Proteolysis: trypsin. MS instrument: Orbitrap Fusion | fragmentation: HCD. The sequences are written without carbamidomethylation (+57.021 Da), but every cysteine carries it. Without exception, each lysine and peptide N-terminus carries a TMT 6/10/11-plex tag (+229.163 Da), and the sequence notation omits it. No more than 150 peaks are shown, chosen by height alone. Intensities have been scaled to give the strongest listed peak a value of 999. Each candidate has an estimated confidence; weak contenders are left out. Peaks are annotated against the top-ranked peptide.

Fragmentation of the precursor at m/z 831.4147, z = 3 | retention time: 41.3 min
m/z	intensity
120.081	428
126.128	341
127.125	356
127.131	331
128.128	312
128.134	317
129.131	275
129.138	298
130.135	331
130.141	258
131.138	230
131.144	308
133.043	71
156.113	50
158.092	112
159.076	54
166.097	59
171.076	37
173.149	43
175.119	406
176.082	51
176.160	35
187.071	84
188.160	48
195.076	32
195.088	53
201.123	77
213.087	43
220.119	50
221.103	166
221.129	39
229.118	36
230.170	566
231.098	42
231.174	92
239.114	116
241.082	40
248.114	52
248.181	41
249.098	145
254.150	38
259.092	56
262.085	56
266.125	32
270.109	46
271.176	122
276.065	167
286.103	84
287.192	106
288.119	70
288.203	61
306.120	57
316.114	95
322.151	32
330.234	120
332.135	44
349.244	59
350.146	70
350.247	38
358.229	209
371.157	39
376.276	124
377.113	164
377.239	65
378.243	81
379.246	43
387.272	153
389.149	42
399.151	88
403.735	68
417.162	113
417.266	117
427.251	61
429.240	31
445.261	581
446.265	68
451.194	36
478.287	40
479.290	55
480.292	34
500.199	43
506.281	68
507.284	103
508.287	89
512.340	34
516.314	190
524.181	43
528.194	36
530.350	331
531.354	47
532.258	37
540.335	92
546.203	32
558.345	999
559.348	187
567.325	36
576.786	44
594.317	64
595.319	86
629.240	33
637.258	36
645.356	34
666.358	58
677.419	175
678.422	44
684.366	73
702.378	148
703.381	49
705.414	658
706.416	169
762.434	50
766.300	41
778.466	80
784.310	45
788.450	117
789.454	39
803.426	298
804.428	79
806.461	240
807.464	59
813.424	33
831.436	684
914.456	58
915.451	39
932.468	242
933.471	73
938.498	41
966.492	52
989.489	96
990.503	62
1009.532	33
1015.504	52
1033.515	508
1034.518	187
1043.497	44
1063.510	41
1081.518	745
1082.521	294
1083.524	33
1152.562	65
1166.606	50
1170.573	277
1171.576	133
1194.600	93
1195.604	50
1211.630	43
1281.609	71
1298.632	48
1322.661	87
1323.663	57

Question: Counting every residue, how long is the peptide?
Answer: 20 residues.

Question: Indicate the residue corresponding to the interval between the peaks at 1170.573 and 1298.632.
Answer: Observed 128.059, residue mass 128.059, matched to glutamine (Q).

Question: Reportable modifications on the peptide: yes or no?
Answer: No modifications to list.

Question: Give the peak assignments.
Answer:
m/z 175.119: y1 +R
m/z 288.203: y2 +L
m/z 387.272: y3 +V
m/z 516.314: y4 +E
m/z 645.356: y5 +E
m/z 702.378: y6 +G
m/z 803.426: y7 +T
m/z 932.468: y8 +E
m/z 1033.515: y9 +T
m/z 1170.573: y10 +H
m/z 1298.632: y11 +Q
m/z 287.192: b1 +G
m/z 358.229: b2 +A
m/z 445.261: b3 +S
m/z 558.345: b4 +L
m/z 705.414: b5 +F
m/z 806.461: b6 +T
m/z 966.492: b7 +C
m/z 1081.518: b8 +D
m/z 1194.600: b9 +L
m/z 1322.661: b10 +Q
m/z 158.092: y1-NH3
m/z 271.176: y2-NH3
m/z 684.366: y6-H2O
m/z 914.456: y8-H2O
m/z 1015.504: y9-H2O
m/z 1152.562: y10-H2O
m/z 576.786: y10-H2O++
m/z 1281.609: y11-NH3
m/z 427.251: b3-H2O
m/z 540.335: b4-H2O
m/z 788.450: b6-H2O
m/z 1063.510: b8-H2O
m/z 330.234: a2
m/z 417.266: a3
m/z 530.350: a4
m/z 677.419: a5
m/z 778.466: a6
m/z 938.498: a7
m/z 1166.606: a9
m/z 159.076: internal AS
m/z 187.071: internal GE
m/z 201.123: internal SL
m/z 213.087: internal TE-H2O
m/z 221.103: internal HT-H2O
m/z 229.118: internal DL
m/z 231.098: internal TE
m/z 239.114: internal HT
m/z 241.082: internal EE-H2O
m/z 259.092: internal EE
m/z 262.085: internal TC
m/z 266.125: internal QH
m/z 270.109: internal ETG-H2O
m/z 276.065: internal CD
m/z 288.119: internal ETG
m/z 316.114: internal GEE
m/z 377.113: internal TCD
m/z 389.149: internal CDL
m/z 417.162: internal ETGE
m/z 524.181: internal FTCD
m/z 120.081: Imm-F
m/z 133.043: Imm-C(cam)
m/z 230.170: tag ion
m/z 126.128: tag reporter
m/z 127.125: tag reporter
m/z 127.131: tag reporter
m/z 128.128: tag reporter
m/z 128.134: tag reporter
m/z 129.131: tag reporter
m/z 129.138: tag reporter
m/z 130.135: tag reporter
m/z 130.141: tag reporter
m/z 131.138: tag reporter
m/z 131.144: tag reporter
m/z 231.174: tag ion iso1
m/z 446.265: b3 iso1
m/z 531.354: a4 iso1
m/z 559.348: b4 iso1
m/z 678.422: a5 iso1
m/z 703.381: y6 iso1
m/z 706.416: b5 iso1
m/z 789.454: b6-H2O iso1
m/z 804.428: y7 iso1
m/z 807.464: b6 iso1
m/z 933.471: y8 iso1
m/z 1034.518: y9 iso1
m/z 1082.521: b8 iso1
m/z 1083.524: b8 iso2
m/z 1171.576: y10 iso1
m/z 1195.604: b9 iso1
m/z 1323.663: b10 iso1

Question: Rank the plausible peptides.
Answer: GASLFTCDLQHTETGEEVLR (confidence 0.99)

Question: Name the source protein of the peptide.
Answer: VPS39 subunit of HOPS complex (Vps39, A0A0G2KA50), residues 114 to 133.

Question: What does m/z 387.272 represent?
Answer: m/z: 387.272 | Ion: y3 | Description: the last 3 residues (VLR), charge 1+